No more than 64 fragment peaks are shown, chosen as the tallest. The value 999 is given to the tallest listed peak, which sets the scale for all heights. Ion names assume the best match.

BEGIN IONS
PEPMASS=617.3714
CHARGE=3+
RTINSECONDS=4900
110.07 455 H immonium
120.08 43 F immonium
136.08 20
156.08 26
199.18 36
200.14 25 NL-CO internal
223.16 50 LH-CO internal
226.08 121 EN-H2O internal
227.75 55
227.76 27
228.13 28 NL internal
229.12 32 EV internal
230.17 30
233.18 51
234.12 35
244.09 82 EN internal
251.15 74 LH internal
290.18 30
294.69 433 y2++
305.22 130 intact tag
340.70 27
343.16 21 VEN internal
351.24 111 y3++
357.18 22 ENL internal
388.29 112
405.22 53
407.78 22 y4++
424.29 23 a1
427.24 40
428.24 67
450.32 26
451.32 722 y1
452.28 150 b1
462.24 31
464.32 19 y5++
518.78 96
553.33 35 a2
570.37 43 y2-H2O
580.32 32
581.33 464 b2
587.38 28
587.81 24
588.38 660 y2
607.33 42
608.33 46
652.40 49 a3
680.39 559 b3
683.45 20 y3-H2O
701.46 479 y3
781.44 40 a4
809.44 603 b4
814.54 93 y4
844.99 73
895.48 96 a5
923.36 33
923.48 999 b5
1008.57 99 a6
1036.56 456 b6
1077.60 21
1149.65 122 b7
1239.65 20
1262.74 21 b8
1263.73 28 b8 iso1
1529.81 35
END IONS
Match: (+304.21)-FEVENLILHK(+304.21), 0.99
Modified residues: a TMTpro tag on the N-terminus and a TMTpro tag on K10
Chemical formula: C74[13C]14H142N16[15N]4O22
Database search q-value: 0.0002
Protein: Urokinase-type plasminogen activator (PLAU, P00749)
Protein positions: 254-263
Taxon: Homo sapiens
Neutral mass: 1849.092 Da
Order not shown by the fragments: none

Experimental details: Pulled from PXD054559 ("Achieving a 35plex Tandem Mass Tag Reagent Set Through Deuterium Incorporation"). organism=Homo sapiens. Conditions of this sample: material: cells. Cleavage enzyme: trypsin. Fragmentation was carried out by HCD.